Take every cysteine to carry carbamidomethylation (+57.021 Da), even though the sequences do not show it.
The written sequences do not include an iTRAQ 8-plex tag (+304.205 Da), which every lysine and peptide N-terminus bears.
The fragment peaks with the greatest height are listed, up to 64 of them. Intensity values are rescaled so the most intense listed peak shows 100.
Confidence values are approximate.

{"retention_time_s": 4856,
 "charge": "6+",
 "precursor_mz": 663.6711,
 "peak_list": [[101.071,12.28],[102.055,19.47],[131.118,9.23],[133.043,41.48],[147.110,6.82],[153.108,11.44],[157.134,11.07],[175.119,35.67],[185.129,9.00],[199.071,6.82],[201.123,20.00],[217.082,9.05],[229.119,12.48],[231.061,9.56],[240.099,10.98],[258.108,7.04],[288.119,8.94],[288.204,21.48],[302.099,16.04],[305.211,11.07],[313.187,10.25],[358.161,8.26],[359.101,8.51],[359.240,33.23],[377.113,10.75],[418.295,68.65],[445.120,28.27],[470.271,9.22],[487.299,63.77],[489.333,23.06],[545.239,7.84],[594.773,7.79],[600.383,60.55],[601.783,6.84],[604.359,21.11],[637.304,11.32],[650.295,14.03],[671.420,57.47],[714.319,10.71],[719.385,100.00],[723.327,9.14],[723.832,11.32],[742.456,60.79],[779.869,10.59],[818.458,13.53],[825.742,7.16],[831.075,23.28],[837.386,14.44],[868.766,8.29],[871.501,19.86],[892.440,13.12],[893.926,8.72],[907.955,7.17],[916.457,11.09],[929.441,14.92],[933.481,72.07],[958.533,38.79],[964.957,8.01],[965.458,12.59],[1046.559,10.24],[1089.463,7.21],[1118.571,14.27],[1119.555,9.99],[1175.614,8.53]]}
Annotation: 719.385 is b4, 933.481 is b6, 418.295 is b1, 487.299 is y4, 742.456 is y7, 600.383 is y5, 671.420 is y6, 133.043 is imm C(cam), 958.533 is y9, 175.119 is y1, 359.240 is y3, 831.075 is b21^3, 489.333 is b2, 288.204 is y2, 604.359 is b3, 201.123 is DL-CO internal, 871.501 is y8, 102.055 is imm E, 302.099 is ADD internal, 1118.571 is y10, 818.458 is b5, 892.440 is b23^3, 229.119 is DL internal, 101.071 is imm Q, 157.134 is LA-CO internal, 305.211 is intact tag, 240.099 is EQ-H2O internal, 377.113 is CSE internal, 313.187 is ALQ internal, 1046.559 is b7, 231.061 is DD internal, 470.271 is y4-NH3, 217.082 is SE internal, 185.129 is LA internal, 288.119 is SEA internal, 1175.614 is b8, 359.101 is CSE-H2O internal, 868.766 is b22^3, 358.161 is DLE internal, 258.108 is EQ internal, 199.071 is SE-H2O internal
ID: LADDVDLEQVANETHGHVGADLAALCSEAALQAIR (99%)
PTMs: only the fixed ones | Elemental formula: C161[13C]7H274N49[15N]O59S | Calculated mass: 3975.9903 Da | Precursor mass error: -1.9 ppm | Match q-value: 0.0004 | Neutral mass: 3975.983 Da | Order not shown by the fragments: Q9-D21, A24-L25

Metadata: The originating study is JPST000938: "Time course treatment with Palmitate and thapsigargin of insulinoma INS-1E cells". Material from Rattus rattus was analysed. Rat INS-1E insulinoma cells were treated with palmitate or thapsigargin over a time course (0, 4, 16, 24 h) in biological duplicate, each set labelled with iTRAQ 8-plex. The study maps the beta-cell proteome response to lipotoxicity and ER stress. Experimental condition: material: INS-1E insulinoma cells; strain: INS-1E. The proteins were cleaved with trypsin. Instrument used: LTQ Orbitrap Velos. Fragmentation used: HCD.